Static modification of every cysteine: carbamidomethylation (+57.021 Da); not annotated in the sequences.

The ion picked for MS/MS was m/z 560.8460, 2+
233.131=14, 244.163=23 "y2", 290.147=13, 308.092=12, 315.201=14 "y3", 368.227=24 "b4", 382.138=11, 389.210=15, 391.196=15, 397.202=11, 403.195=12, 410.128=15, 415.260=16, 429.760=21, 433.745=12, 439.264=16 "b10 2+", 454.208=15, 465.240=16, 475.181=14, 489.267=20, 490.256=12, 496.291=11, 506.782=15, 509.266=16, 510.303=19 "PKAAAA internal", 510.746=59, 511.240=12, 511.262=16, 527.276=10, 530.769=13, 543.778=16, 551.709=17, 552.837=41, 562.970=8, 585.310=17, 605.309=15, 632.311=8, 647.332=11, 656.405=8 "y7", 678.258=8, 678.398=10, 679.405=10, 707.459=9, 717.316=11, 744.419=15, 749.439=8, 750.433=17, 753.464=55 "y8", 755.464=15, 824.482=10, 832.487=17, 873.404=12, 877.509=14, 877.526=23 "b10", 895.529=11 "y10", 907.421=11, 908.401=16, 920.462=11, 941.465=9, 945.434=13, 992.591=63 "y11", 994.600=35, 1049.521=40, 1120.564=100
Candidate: KPAAPKAAAAPK
Confidence: 99%
Modified residues: none
Matched intensity: 22%
Bonds covered: 6 of 11
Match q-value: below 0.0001
Taxon: Caulobacter vibrioides
Order not fixed by the main ion series: K6-A9, P11-K12

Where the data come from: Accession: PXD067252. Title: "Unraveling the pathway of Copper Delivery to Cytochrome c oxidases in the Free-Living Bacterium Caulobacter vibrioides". The biological material was derived from Caulobacter vibrioides NA1000. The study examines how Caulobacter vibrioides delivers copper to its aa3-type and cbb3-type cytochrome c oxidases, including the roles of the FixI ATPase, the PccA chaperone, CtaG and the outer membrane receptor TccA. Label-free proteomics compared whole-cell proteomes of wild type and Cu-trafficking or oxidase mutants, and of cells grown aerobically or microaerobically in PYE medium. Recorded for this sample: strain: NA1000; material: whole cells. The enzyme used for digestion was trypsin. The spectra were recorded on timsTOF Pro.